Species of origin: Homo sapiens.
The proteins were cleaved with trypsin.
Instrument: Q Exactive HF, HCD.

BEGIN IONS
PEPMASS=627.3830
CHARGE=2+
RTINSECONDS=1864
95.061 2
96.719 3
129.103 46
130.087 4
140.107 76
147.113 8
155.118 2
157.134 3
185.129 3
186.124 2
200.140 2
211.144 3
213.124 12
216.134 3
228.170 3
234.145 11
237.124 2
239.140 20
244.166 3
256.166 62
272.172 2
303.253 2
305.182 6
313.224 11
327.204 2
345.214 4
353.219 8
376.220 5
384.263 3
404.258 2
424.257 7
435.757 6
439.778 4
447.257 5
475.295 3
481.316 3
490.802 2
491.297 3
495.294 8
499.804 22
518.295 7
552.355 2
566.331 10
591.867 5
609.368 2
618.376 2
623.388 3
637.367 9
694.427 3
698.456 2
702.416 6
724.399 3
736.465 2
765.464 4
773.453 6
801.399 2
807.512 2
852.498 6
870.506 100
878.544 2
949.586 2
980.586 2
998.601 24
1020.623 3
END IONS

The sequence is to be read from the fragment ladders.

The precursor appears at m/z 627.3830 with charge 2+; its neutral mass is 1252.751 Da.

The y series is read from the C-terminus and starts from water plus a proton (19.018):
y1 147.113: +128.095 = K
y2 234.145: +87.032 = S
y3 305.182: +71.037 = A
y4 376.220: +71.038 = A
y5 447.257: +71.037 = A
y6 518.295: +71.038 = A
y? 702.416: +184.121 = a gap consistent with A + L/I
y? 773.453: +71.037 = A
y? 870.506: +97.053 = P
y? 998.601: +128.095 = K
Beyond the last y ion, up to the whole peptide (MH+): 255.16 = a gap consistent with R + V

b series | from N-terminus | start H+ (1.007):
b2 256.166: +255.159 = a gap consistent with R + V
b3 384.263: +128.097 = K
b4 481.316: +97.053 = P
b5 552.355: +71.039 = A
b7 807.512: +255.157 = a gap consistent with R + V
b8 878.544: +71.032 = A
b9 949.586: +71.042 = A
b10 1020.623: +71.037 = A
Mass difference, last b ion to MH+ minus H2O: 215.13 = a gap consistent with K + S

Result: [255.159 Da]KPA[184.121 Da]AAAASK, incomplete where a mass is shown.

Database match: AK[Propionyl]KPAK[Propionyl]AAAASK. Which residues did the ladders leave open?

255.159 = AK[Propionyl] (calculated 255.158)
184.121 = K[Propionyl] (calculated 184.121)
Whole peptide: calculated 1252.750 Da, measured 1252.751.

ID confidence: 90%
What each peak is: 129.103 y1-H2O; 130.087 y1-NH3; 147.113 y1; 216.134 y2-H2O; 228.170 a2; 234.145 y2; 239.140 b2-NH3; 256.166 b2; 305.182 y3; 313.224 K[Propionyl]K internal; 327.204 AK[Propionyl]A internal; 353.219 PAK[Propionyl] internal; 376.220 y4; 384.263 b3; 404.258 b7 2+; 424.257 PAK[Propionyl]A internal; 435.757 y9 2+; 439.778 b8 2+; 447.257 y5; 475.295 b9 2+; 481.316 b4; 490.802 y10-H2O 2+; 495.294 PAK[Propionyl]AA internal; 499.804 y10 2+; 518.295 y6; 552.355 b5; 566.331 PAK[Propionyl]AAA internal; 591.867 y11 2+; 618.376 prec-H2O 2+; 702.416 y7; 773.453 y8; 807.512 b7; 852.498 y9-H2O; 870.506 y9; 878.544 b8; 949.586 b9; 980.586 y10-H2O; 998.601 y10; 1020.623 b10